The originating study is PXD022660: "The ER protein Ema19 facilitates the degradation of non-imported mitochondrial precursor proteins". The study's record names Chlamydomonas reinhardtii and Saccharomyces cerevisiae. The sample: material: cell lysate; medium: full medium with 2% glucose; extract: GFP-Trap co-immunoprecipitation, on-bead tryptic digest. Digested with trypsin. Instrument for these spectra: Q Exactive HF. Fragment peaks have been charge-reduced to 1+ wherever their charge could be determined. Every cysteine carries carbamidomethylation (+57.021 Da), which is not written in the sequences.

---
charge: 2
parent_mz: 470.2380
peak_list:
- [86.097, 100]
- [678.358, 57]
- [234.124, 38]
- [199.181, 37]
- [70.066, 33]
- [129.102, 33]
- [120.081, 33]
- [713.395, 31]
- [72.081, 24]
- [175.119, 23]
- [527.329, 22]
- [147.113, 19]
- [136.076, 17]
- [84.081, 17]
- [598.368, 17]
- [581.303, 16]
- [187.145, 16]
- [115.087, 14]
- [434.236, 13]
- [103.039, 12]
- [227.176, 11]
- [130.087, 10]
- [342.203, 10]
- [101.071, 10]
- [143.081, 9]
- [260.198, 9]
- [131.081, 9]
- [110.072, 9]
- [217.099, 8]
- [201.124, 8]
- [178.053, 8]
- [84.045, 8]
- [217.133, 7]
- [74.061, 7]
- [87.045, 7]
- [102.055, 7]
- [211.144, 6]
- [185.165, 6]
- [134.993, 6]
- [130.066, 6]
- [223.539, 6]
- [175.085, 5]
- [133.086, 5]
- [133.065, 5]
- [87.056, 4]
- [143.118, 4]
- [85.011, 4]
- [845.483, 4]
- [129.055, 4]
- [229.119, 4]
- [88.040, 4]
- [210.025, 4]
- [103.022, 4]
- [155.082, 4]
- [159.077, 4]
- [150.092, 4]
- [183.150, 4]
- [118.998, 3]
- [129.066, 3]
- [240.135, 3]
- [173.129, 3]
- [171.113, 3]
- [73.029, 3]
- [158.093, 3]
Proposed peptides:
- NFPFGTTR - confident
PTMs: none
Formula: C43H62N12O12
Theoretical neutral mass: 938.4610 Da
Error: +0.5 ppm
Explained intensity: 27%
Source protein: Multiple RNA-binding domain-containing protein 1 (MRD1, Q06106)
Position in protein: 538-545
Species: Saccharomyces cerevisiae
Precursor neutral mass: 938.461 Da
Residues the ladder does not order: N1-F2, G5-T7
Identified fragments:
| m/z | ion |
|---|---|
| 678.358 | y6 |
| 234.124 | a2 |
| 70.066 | immonium P |
| 120.081 | immonium F |
| 175.119 | y1 |
| 581.303 | y5 |
| 434.236 | y4 |
| 74.061 | immonium T |
| 87.056 | a1 |
| 158.093 | y1-NH3 |